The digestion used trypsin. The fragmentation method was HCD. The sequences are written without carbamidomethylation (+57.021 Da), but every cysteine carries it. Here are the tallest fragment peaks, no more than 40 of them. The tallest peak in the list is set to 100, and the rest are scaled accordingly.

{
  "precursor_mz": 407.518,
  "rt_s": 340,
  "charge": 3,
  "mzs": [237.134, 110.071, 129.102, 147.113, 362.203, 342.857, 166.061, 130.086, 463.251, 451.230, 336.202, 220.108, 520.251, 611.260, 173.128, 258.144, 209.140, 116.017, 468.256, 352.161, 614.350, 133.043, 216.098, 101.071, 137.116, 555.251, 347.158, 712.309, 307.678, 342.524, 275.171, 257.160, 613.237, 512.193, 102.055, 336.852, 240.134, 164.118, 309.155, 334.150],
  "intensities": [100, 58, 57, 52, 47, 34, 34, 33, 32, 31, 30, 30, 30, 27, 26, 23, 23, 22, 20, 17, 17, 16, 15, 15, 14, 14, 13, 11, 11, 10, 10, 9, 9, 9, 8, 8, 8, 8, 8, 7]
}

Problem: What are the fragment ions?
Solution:
147.113  y1
275.171  y2
362.203  y3
463.251  y4
237.134  b2
336.202  b3
451.230  b4
611.260  b5
129.102  y1-H2O
130.086  y1-NH3
257.160  y2-H2O
258.144  y2-NH3
209.140  a2
216.098  internal SQ
352.161  internal HVD
512.193  internal HVDC
101.071  Imm-Q
110.071  Imm-H
133.043  Imm-C(cam)

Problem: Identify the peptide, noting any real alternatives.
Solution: VHVDCM(+15.99)TSQK
P(correct): 0.99

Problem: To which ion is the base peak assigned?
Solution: mz=237.134; ion=b2; description=the first 2 residues (VH), charge 1+

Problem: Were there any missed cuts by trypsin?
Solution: No missed cleavages.

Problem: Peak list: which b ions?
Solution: b2, b3, b4 and b5.

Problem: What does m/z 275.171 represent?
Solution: The peak at m/z 275.171 is assigned to y2, which represents the last 2 residues (QK), charge 1+.